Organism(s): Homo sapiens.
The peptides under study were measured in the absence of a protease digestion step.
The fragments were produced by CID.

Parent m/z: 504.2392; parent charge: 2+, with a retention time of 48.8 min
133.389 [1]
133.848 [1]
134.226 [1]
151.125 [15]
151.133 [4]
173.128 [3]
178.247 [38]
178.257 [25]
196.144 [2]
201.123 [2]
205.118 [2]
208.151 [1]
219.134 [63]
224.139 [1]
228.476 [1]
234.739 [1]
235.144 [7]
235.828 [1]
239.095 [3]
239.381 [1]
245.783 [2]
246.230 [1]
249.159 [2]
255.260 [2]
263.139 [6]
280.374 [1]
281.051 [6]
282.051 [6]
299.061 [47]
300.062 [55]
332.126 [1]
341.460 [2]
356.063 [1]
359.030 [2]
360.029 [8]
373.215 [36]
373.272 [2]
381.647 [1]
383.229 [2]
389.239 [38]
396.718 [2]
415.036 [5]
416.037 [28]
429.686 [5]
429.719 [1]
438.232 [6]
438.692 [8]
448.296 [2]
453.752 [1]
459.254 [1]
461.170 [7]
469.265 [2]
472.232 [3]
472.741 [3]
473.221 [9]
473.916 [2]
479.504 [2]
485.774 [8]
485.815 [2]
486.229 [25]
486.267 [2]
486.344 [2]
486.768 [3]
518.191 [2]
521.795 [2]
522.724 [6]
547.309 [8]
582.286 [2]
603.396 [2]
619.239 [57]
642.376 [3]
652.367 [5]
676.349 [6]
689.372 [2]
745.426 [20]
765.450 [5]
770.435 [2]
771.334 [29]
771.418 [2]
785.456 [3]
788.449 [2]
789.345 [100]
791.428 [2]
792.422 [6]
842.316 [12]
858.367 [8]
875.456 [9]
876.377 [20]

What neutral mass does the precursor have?
1006.464 Da [(m/z − 1.00728) × 2].

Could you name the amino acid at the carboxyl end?
Leucine or isoleucine, L/I.

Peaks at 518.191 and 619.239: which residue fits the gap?
The observed gap, 101.048, agrees with the residue mass of threonine (T), 101.048.

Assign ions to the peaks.
219.134 [y(2) +SL] | 389.239 [y(4) +GI] | 547.309 [y(6) +GT] | 676.349 [y(7) +E] | 332.126 [b(3) +SPM[Oxidation]] | 461.170 [b(4) +E] | 518.191 [b(5) +G] | 619.239 [b(6) +T] | 789.345 [b(8) +GI] | 876.377 [b(9) +S] | 201.123 [y(2)-H2O] | 771.334 [b(8)-H2O] | 858.367 [b(9)-H2O]

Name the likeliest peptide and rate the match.
SPM[Oxidation]EGTGISL
Conf.: confident, 99%

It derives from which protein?
Nuclear receptor coactivator 1 (NCOA1, Q15788), residues 474 to 483.